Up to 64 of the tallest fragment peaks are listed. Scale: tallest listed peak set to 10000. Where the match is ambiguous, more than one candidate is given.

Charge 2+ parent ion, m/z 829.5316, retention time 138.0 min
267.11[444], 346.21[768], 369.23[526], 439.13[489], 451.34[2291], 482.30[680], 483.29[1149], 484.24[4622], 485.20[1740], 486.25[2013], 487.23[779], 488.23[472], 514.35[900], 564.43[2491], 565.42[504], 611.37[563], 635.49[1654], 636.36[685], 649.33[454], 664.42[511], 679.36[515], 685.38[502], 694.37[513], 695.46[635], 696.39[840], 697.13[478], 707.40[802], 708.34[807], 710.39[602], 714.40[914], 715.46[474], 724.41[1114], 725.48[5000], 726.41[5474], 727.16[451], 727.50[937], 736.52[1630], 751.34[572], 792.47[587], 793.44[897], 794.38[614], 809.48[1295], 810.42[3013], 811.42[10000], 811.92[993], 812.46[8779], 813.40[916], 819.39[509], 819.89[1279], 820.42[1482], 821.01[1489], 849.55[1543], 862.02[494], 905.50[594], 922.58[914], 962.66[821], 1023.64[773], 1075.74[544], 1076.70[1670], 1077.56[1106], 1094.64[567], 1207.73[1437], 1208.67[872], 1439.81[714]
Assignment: NLQNLLILTAIK(+304.21)
Confidence: 99%
Molecular formula: C69[13C]7H136N19[15N]O20; Mass error: +2.5 ppm; Explained intensity: 27%; Bond coverage: 7 of 11; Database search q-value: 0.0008; Order not fixed by the main ion series: N1-L5
What each peak is:
267.11[444] n/a, 346.21[768] n/a, 369.23[526] n/a, 439.13[489] n/a, 451.34[2291] y1, 482.30[680] n/a, 483.29[1149] n/a, 484.24[4622] n/a, 485.20[1740] n/a, 486.25[2013] n/a, 487.23[779] n/a, 488.23[472] n/a, 514.35[900] n/a, 564.43[2491] y2, 565.42[504] n/a, 611.37[563] n/a, 635.49[1654] y3, 636.36[685] y3 iso1, 649.33[454] n/a, 664.42[511] n/a, 679.36[515] b6-NH3, 685.38[502] n/a, 694.37[513] n/a, 695.46[635] n/a, 696.39[840] b6, 697.13[478] n/a, 707.40[802] n/a, 708.34[807] n/a, 710.39[602] n/a, 714.40[914] n/a, 715.46[474] n/a, 724.41[1114] n/a, 725.48[5000] n/a, 726.41[5474] n/a, 727.16[451] n/a, 727.50[937] n/a, 736.52[1630] y4, 751.34[572] n/a, 792.47[587] b7-NH3, 793.44[897] n/a, 794.38[614] n/a, 809.48[1295] b7, 810.42[3013] n/a, 811.42[10000] n/a, 811.92[993] n/a, 812.46[8779] n/a, 813.40[916] n/a, 819.39[509] n/a, 819.89[1279] n/a, 820.42[1482] precursor-H2O^2+, 821.01[1489] n/a, 849.55[1543] y5, 862.02[494] n/a, 905.50[594] b8-NH3, 922.58[914] b8, 962.66[821] y6, 1023.64[773] b9, 1075.74[544] y7, 1076.70[1670] b10-H2O, 1077.56[1106] b10-H2O iso1, 1094.64[567] b10, 1207.73[1437] b11, 1208.67[872] b11 iso1, 1439.81[714] n/a

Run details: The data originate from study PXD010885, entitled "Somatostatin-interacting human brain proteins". Biological source: Homo sapiens. The sample: material: brain frontal lobe extract; clinical group: non-dementia postmortem; extract: streptavidin affinity capture eluate with biotinylated somatostatin peptide baits; mixed baits: SST28, SST14, SST14Δ7–10 control. enzyme=trypsin. Tandem mass spectra were obtained on Orbitrap Fusion ETD by means of CID fragmentation. MS2 resolution: low (0.5 m/z tolerance).